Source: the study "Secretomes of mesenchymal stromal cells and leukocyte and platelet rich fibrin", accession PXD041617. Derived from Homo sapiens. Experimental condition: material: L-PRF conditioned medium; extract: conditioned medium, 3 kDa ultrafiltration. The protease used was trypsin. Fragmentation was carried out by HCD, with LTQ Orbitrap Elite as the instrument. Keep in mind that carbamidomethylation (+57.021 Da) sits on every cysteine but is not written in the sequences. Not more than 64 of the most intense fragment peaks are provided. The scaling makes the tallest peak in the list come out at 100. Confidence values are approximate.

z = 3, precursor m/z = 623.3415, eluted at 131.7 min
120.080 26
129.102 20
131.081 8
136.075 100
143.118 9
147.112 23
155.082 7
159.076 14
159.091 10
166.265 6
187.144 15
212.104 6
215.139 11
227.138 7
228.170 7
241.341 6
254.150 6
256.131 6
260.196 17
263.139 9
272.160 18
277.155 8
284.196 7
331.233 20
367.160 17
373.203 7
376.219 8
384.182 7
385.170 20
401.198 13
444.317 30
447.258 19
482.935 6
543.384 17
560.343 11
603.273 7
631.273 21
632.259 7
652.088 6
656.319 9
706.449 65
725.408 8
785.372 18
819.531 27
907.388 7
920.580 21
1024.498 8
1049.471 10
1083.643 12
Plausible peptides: {"TGLEPGTEYTIYVIALK": "99%"}
Formula: C87H138N18O27; Calculated mass: 1866.9979 Da; Mass error: +2.6 ppm; Cleavages seen: 13 of 16; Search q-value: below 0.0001; Organism: Homo sapiens; Neutral mass: 1867.003 Da; Order taken from the database: T1-G2, P5-T7
What each peak is: y1-H2O = 129.102 | a2 = 131.081 | immonium Y = 136.075 | y1 = 147.112 | int(PG) = 155.082 | b2 = 159.076 | int(TI-CO) = 187.144 | int(TI) = 215.139 | b3-H2O = 254.150 | int(PGT) = 256.131 | y2 = 260.196 | int(YV) = 263.139 | b3 = 272.160 | int(IY) = 277.155 | int(VIA) = 284.196 | y3 = 331.233 | int(EPGT) = 385.170 | b4 = 401.198 | y4 = 444.317 | int(YVIA) = 447.258 | y5 = 543.384 | b7 = 656.319 | y6 = 706.449 | y13-H2O++ = 725.408 | b8 = 785.372 | y7 = 819.531 | y8 = 920.580 | b10 = 1049.471 | y9 = 1083.643